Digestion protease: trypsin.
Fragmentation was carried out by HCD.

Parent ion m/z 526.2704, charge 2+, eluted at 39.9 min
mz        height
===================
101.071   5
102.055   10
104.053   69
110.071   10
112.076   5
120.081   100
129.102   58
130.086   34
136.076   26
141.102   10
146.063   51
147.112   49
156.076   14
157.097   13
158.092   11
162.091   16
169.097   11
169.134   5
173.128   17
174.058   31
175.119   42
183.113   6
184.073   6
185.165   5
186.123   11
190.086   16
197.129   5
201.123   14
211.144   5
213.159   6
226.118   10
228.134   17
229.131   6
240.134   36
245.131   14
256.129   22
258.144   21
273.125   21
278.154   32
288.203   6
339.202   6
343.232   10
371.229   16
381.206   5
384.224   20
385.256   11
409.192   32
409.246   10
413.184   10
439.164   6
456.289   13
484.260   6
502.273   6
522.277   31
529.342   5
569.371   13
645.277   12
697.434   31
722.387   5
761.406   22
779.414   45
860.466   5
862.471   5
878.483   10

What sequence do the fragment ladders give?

Converting the precursor at m/z 526.2704 (2+) to neutral mass gives 1050.526 Da.

y ions: C-terminus first, starting mass water plus a proton (19.018):
y1 147.112: +128.094 = K
y2 278.154: +131.042 = M
y3 409.192: +131.038 = M
y4 522.277: +113.085 = L/I
y6 722.387: +200.110 = a gap (could be L/I + S, or T + V, in either order)
y7 779.414: +57.027 = G
y8 878.483: +99.069 = V
From the final y ion to the whole peptide (MH+): 173.05 = M with the terminal +42.01

b ions, from the N-terminus, starting at a proton (1.007):
b1 174.058: +173.051 = M with the terminal +42.01
b2 273.125: +99.067 = V

These singly charged ions give only part of the sequence: [Acetyl]-MVG[gap 200.110]LMMK. L is written for L/I.

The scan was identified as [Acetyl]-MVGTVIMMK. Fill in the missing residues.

200.110 Da is TV, whose residues add up to 200.116.
Whole peptide: calculated 1050.528 Da, measured 1050.526.

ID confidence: almost certain, 99%
Identified fragments: {"imm(M)": 104.053, "y1-H2O": 129.102, "a1": 146.063, "y1": 147.112, "y7": 779.414, "internal-VGT-H2O": 240.134, "y1-NH3": 130.086, "y3": 409.192, "y2": 278.154, "b1": 174.058, "y4": 522.277, "y7-H2O": 761.406, "internal-VGT": 258.144, "b2": 273.125, "internal-GTVI": 371.229, "a2": 245.131, "b4-H2O": 413.184, "y8": 878.483, "y7-H2O++": 381.206, "y8-H2O": 860.466, "y6": 722.387}